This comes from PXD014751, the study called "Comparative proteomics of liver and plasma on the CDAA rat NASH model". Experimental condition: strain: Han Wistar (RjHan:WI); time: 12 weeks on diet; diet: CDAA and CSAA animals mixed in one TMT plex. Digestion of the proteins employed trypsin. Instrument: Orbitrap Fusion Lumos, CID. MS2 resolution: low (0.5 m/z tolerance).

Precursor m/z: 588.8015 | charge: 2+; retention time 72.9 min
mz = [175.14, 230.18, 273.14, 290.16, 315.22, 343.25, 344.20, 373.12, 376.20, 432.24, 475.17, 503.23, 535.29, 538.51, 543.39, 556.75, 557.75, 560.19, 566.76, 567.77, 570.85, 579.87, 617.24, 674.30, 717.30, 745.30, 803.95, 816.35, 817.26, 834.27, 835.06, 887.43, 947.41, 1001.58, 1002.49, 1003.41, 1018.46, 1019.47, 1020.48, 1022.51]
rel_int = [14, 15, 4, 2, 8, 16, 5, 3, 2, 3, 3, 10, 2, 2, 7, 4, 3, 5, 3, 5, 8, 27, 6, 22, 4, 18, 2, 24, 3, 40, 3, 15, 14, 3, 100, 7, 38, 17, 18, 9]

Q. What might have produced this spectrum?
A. [TMT6plex]-LC[Carbamidomethyl]GGGAAADR
Match confidence: confident, 99%
Other contenders: none in contention

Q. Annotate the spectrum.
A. {"175.14": "y1", "290.16": "y2", "432.24": "y4", "834.27": "y9", "343.25": "b1", "745.30": "b6", "816.35": "b7", "887.43": "b8", "1002.49": "b9", "273.14": "y2-17", "315.22": "a1", "475.17": "a2", "717.30": "a6", "503.23": "y5 or b2", "674.30": "y8 or b5", "579.87": "precursor-18^2+", "1003.41": "b9 M+1"}

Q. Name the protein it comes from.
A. Aldehyde dehydrogenase, mitochondrial (Aldh2, P11884), residues 387 to 396.

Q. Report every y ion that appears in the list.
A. y1, y2, y4 and y9.

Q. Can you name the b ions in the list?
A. b1, b6, b7, b8 and b9.

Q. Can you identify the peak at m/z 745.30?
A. Ion: b6. m/z: 745.30. Corresponds to the first 6 residues (LCGGGA), charge 1+.